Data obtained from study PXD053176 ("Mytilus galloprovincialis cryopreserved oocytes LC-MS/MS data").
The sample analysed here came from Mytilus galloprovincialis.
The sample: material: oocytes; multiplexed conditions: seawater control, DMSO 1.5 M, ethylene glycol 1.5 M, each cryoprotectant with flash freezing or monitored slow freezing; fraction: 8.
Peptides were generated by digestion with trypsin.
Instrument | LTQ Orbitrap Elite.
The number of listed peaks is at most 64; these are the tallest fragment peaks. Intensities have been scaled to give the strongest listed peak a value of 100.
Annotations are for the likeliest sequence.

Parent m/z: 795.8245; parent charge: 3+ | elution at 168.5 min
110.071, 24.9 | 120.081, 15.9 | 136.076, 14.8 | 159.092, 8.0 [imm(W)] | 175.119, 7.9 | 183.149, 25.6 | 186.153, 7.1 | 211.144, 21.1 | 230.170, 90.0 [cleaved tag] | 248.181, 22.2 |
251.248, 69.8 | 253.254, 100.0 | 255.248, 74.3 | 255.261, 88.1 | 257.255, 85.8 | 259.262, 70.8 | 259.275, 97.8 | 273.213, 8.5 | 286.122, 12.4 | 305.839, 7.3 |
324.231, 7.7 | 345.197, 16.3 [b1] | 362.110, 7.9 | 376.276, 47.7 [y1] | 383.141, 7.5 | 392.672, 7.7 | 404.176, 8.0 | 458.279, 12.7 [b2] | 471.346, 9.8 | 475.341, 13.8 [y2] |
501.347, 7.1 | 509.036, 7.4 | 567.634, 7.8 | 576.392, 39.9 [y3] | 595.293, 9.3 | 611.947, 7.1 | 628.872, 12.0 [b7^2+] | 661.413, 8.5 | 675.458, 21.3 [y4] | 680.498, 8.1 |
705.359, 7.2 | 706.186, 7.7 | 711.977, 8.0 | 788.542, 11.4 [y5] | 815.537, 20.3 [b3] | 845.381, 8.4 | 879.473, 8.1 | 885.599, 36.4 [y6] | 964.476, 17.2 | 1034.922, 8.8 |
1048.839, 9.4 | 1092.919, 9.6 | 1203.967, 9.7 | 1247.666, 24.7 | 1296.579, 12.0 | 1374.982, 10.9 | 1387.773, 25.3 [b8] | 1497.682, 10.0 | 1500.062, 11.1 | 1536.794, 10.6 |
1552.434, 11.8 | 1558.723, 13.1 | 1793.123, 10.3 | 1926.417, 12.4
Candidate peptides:
#1 [+229.1629]-DLK[+229.1629]PWTGMLPLVTVK[+229.1629] (almost certain)
Modifications: a TMT 6/10/11-plex tag on the N-terminus, a TMT 6/10/11-plex tag on K3 and a TMT 6/10/11-plex tag on K15; Chemical formula: C104[13C]12H192N21[15N]3O26S; Error: +1.8 ppm; Matched intensity: 25%; Backbone bonds with an ion: 11 of 14; From protein: Uncharacterized protein (MGAL_10B067178, A0A8B6BNE8); Residues: 157-171; Protein's organism: Mytilus galloprovincialis; Neutral mass: 2384.452 Da; Order not shown by the fragments: P4-G7